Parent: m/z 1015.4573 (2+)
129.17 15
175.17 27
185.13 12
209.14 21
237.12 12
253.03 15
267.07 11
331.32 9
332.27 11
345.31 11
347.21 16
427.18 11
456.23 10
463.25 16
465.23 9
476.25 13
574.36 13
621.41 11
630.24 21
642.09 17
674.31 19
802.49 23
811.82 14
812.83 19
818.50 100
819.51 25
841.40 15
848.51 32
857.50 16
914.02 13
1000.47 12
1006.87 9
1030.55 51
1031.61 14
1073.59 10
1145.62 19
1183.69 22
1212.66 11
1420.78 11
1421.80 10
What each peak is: y1 = 175.17, y4 = 476.25, y8 = 818.50, y10 = 1030.55, y11 = 1145.62, y12(2+) = 642.09, b8 = 1000.47, b10 = 1212.66, a2 = 267.07, a7 = 857.50, y8 isotope = 819.51, y10 isotope = 1031.61
Proposed peptide: MYDQPIHDPDPSASPGFR
Match confidence: fairly high, 90%
Not ruled out: none
Modified residues: none
Elemental formula: C89H128N24O29S
Mass error: +0.0 ppm
Matched intensity: 43%
Source protein: HpcH/HpaI aldolase/citrate lyase family protein, putative (MSMEG_2667, A0QVR7)
Position in protein: 1-18
Measured neutral mass: 2028.900 Da
Residues the ladder does not order: M1-I6, P9-D10, P11-S14, P15-F17

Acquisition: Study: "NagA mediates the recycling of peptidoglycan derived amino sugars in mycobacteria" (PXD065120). The biological material was derived from Mycolicibacterium smegmatis. Recorded for this sample: material: whole cells; medium: Middlebrook 7H9; time: mid-exponential phase (OD600 0.8); genotype: wild type. For digestion, trypsin was used. The data come from Orbitrap Fusion. Expect fragment mass errors of up to 0.5 m/z.